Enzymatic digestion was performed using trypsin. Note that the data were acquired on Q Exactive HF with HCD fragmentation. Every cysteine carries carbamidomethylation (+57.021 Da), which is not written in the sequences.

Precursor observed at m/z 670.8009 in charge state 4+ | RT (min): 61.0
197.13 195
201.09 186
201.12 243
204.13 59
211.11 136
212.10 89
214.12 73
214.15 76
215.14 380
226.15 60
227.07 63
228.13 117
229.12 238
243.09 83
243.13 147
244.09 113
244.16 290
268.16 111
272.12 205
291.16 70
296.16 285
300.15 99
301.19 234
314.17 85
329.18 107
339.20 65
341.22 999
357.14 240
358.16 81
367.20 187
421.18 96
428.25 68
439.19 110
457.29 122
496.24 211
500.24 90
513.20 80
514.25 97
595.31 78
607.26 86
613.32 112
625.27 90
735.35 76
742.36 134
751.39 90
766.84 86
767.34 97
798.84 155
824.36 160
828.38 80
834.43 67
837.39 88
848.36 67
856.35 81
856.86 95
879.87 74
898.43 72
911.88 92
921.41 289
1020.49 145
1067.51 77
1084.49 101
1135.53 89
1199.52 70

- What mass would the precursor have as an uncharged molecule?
  2679.174 Da; that is (m/z − 1.00728) times 4.

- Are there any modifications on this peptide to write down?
  Yes (oxidation on M18 and oxidation on M20).

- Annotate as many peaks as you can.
  204.13 (y2 +GK); 301.19 (y3 +P); 457.29 (y4 +R); 751.39 (y6 +FM[+15.9949]); 898.43 (y7 +M[+15.9949]); 1084.49 (y9 +GE); 1199.52 (y10 +D); 798.84 (y14^2); 856.35 (y15^2 +D); 243.13 (b2 +EL); 314.17 (b3 +A); 514.25 (b5 +AE); 613.32 (b6 +V); 742.36 (b7 +E); 834.43 (y7-CH4SO); 1020.49 (y9-CH4SO); 766.84 (y14-CH4SO^2); 824.36 (y15-CH4SO^2); 911.88 (y16-NH3^2); 296.16 (b3-H2O); 367.20 (b4-H2O); 496.24 (b5-H2O); 595.31 (b6-H2O); 215.14 (a2); 272.12 (AAE internal); 300.15 (AEV internal); 358.16 (EVE internal); 767.34 (y14-CH4SO^2 M+1); 856.86 (y15^2 M+1)

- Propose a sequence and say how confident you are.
  ELAAEVEVQDGPNEDGEM[+15.9949]FM[+15.9949]RPGK 0.99

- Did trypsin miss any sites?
  No.

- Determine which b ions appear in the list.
  b2, b3, b5, b6 and b7.